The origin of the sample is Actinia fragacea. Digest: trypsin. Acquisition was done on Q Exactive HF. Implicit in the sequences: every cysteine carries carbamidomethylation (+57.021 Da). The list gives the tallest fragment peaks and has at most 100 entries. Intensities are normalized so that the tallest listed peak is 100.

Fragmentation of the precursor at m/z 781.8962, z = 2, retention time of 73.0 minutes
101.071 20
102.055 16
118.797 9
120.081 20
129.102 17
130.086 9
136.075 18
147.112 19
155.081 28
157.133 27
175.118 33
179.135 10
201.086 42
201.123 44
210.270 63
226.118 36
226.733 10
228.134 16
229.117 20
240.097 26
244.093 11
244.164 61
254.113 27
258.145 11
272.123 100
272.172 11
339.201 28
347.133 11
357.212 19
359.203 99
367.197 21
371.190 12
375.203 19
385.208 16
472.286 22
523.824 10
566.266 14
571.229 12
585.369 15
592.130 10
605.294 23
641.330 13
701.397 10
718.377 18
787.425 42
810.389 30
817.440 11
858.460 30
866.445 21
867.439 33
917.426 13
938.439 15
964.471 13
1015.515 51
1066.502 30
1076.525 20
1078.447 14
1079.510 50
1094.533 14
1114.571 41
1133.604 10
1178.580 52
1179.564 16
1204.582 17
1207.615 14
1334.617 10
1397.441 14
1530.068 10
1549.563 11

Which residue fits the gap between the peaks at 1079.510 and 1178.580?
The gap is 99.070, which matches valine (V), residue mass 99.068.

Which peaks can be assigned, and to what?
147.112 = y1, 244.164 = y2, 375.203 = y3, 605.294 = y5, 718.377 = y6, 817.440 = y7, 964.471 = y8, 1079.510 = y9, 1178.580 = y10, 201.086 = b2, 272.123 = b3, 385.208 = b4, 129.102 = y1-18, 130.086 = y1-17, 1015.515 = y9-64, 1114.571 = y10-64, 254.113 = b3-18, 367.197 = b4-18, 102.055 = a1, 357.212 = a4

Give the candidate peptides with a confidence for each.
EAAIVDM(+15.99)VLETMPK
Reliability: 99%

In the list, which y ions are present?
y1, y2, y3, y5, y6, y7, y8, y9 and y10.

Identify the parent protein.
Flotillin-1-like (LOC116308665, A0A6P8JF55, Actinia tenebrosa), residues 352 to 365.

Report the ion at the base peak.
m/z 272.123 is assigned as b3, that is, the first 3 residues (EAA), charge 1+.

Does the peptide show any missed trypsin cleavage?
None present.